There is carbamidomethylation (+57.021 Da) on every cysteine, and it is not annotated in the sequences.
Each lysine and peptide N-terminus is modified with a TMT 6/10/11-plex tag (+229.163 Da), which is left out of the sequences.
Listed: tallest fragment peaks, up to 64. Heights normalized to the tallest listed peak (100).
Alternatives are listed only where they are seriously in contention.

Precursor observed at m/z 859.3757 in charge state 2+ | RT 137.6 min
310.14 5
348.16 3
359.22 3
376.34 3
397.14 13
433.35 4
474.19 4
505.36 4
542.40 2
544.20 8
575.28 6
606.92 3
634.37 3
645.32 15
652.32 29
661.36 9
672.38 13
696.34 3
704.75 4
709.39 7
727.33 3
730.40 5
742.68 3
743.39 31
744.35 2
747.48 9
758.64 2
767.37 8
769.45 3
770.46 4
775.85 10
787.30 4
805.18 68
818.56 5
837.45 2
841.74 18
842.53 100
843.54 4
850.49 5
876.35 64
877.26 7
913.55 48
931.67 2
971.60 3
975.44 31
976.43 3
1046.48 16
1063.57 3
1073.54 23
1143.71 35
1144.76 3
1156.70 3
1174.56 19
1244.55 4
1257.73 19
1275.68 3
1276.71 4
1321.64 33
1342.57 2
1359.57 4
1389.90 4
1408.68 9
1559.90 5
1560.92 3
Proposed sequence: EDPTAVACTFSCM [almost certain, 99%]
Modifications: only the fixed ones; Chemical formula: C68[13C]4H113N16[15N]O25S3; Mass error: +0.5 ppm; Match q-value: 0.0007; Taxon: Homo sapiens; Peptide ends: one end was not made by the enzyme; Residues the ladder does not order: P3-T4, C12-M13
Peak identities: 842.53 is b_6, 805.18 is y_6, 876.35 is y_7, 913.55 is b_7, 1321.64 is b_10, 975.44 is y_8, 743.39 is b_5, 1073.54 is b_8, 1174.56 is b_9, 1046.48 is y_9, 645.32 is y_5, 672.38 is b_4, 397.14 is y_3, 1408.68 is b_11, 544.20 is y_4, 877.26 is y_7 13C, 310.14 is y_2, 850.49 is parent-18^2, 1244.55 is y_11, 1359.57 is y_12, 787.30 is y_6-18, 843.54 is b_6 13C, 474.19 is b_2, 976.43 is y_8 13C, 359.22 is b_1, 1156.70 is b_9-18, 744.35 is b_5 13C

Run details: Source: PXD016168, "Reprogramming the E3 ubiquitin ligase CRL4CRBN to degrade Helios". The biological material was derived from Homo sapiens. Conditions of this sample: run type: fraction series; strain: Jurkat; material: cells; health: T-cell acute lymphoblastic leukemia cell line; time: 4 hours; tmt channels: vehicle (DMSO) x3, ALV1 1 µM, ALV2 1 µM; fraction: 15. The proteins were cleaved with trypsin. The measurements used Orbitrap Fusion Lumos as the mass spectrometer and CID for fragmentation. The fragment scans are low resolution (about ±0.5 m/z).